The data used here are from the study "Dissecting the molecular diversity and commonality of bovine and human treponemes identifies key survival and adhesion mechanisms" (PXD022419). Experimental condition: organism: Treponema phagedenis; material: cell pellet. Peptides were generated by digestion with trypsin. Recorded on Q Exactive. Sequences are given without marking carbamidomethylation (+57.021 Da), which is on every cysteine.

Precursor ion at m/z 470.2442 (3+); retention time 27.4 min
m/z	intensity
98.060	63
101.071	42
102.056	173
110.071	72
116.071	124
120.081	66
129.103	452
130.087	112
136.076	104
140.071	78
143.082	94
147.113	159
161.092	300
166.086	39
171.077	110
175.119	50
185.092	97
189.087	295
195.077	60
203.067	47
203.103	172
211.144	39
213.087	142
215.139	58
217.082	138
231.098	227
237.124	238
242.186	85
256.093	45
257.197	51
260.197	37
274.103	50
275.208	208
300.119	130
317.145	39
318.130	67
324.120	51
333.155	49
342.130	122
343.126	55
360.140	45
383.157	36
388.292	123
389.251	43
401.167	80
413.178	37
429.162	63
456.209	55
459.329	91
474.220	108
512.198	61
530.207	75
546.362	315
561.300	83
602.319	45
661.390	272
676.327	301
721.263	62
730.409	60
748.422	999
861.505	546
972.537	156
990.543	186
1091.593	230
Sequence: TSETELSDSALKK, probability 0.99
Modified residues: none
Chemical formula: C58H101N15O25
Theoretical neutral mass: 1407.7093 Da
Error: +1.0 ppm
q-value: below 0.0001
Observed mass: 1407.711 Da
Order taken from the database: T1-S2
Fragment ions:
| m/z | ion |
|---|---|
| 102.06 | Imm-E |
| 129.10 | y(1)-H2O |
| 130.09 | y(1)-NH3 |
| 147.11 | y(1) |
| 161.09 | a(2) |
| 171.08 | b(2)-H2O |
| 189.09 | b(2) |
| 203.07 | int SD |
| 203.10 | int ET-CO |
| 213.09 | int ET-H2O |
| 217.08 | int SE |
| 231.10 | int ET |
| 242.19 | int LK |
| 256.09 | int DSA-H2O |
| 257.20 | y(2)-H2O |
| 274.10 | int DSA |
| 275.21 | y(2) |
| 300.12 | b(3)-H2O |
| 318.13 | b(3) |
| 342.13 | int ETE-H2O |
| 360.14 | int ETE |
| 388.29 | y(3) |
| 401.17 | b(4)-H2O |
| 459.33 | y(4) |
| 530.21 | b(5)-H2O |
| 546.36 | y(5) |
| 661.39 | y(6) |
| 730.41 | y(7)-H2O |
| 748.42 | y(7) |
| 861.51 | y(8) |
| 972.54 | y(9)-H2O |
| 990.54 | y(9) |
| 1091.59 | y(10) |